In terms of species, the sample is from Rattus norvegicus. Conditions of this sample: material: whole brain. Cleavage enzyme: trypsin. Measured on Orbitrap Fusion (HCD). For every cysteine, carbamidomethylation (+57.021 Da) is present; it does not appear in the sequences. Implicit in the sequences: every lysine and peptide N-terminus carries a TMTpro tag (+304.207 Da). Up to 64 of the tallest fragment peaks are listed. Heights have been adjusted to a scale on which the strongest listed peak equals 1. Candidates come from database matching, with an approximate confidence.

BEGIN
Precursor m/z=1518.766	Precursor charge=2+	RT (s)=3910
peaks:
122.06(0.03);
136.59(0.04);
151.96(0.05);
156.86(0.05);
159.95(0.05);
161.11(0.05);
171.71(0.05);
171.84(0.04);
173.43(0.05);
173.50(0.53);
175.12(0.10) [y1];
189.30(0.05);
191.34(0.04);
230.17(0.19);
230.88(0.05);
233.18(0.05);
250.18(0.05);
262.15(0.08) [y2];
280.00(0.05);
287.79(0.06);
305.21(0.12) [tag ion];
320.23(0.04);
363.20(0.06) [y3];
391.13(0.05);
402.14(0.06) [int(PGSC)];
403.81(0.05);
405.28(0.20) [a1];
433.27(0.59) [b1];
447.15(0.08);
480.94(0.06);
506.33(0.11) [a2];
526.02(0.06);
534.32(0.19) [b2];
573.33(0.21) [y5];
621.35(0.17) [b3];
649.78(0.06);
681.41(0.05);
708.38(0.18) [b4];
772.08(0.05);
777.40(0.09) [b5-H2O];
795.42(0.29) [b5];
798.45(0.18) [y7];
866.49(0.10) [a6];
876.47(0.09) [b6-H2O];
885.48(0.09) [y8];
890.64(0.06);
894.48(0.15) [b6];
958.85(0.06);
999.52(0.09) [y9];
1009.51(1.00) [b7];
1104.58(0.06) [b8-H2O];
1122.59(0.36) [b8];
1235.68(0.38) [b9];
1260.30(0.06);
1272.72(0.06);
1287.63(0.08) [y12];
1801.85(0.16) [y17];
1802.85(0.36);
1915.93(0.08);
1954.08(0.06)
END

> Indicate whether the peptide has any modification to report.
Nope.

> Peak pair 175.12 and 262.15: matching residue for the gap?
Difference 87.03, in line with serine (S) (residue mass 87.03).

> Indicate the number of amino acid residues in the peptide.
Its length is 26 residues.

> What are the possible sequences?
* QTSSSVDIIPGSCISSNNSPQPLTSR (0.99)

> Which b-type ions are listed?
b1, b2, b3, b4, b5, b6, b7, b8 and b9.

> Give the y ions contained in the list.
y1, y2, y3, y5, y7, y8, y9, y12 and y17.

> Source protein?
Metabotropic glycine receptor (Gpr158, D4A6L0), residues 1139 to 1164.